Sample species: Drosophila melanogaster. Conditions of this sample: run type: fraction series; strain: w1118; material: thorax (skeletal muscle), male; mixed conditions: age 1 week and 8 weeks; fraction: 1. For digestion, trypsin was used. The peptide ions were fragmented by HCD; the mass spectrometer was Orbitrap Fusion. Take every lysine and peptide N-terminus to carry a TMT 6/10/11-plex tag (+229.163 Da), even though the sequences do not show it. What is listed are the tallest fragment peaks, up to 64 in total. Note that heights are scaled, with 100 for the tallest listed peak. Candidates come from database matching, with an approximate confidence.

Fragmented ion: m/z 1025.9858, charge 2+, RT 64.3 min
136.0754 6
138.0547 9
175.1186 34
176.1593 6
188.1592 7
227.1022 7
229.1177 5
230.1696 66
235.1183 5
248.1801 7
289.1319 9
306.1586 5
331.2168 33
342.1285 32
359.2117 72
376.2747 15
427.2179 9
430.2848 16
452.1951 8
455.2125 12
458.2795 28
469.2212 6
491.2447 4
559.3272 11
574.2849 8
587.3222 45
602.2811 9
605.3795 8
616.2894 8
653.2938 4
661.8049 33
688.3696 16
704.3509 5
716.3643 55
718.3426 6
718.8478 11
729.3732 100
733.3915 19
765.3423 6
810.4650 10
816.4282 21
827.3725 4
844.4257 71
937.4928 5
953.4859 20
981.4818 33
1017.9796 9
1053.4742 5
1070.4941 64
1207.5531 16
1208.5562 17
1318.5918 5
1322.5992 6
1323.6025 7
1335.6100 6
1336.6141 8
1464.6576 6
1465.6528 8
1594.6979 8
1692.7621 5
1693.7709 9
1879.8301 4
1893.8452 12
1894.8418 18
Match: EVEEQHPEDLFYMR (confidence 99%)
Molecular formula: C88[13C]4H136N21[15N]O29S
Monoisotopic mass: 2049.9669 Da
Error: -4.8 ppm
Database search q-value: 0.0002
Source protein: Ubiquitin carboxyl-terminal hydrolase (Uch, P35122)
Protein's organism: Drosophila melanogaster
Residues whose order the peaks leave open: P7-D9
Fragment annotation:
y5	729.3732
b1	359.2117
b5	844.4257
cleaved tag	230.1696
y8	1070.4941
b4	716.3643
b3	587.3222
y1	175.1186
b9²⁺	661.8049
a1	331.2168
b6	981.4818
internal PED	342.1285
b2	458.2795
a5	816.4282
a6	953.4859
y9 iso1	1208.5562
a4	688.3696
a2	430.2848
y9	1207.5531
internal PEDL	455.2125
a3	559.3272
y2-NH3	289.1319
internal PEDLF	602.2811
y13 iso1	1693.7709
y4	616.2894
y11 iso1	1465.6528
y3-NH3	452.1951
y10 iso1	1336.6141
internal PE	227.1022
b9 iso1	1323.6025
internal PEDLFY	765.3423
b9	1322.5992
y10	1335.6100
b10²⁺	718.3426
y11	1464.6576
y3	469.2212
immonium Y	136.0754
y13	1692.7621
y2	306.1586
y10-NH3	1318.5918
internal VE	229.1177
internal HP	235.1183
y8-NH3	1053.4742
b9-NH3²⁺	653.2938
y6-NH3	827.3725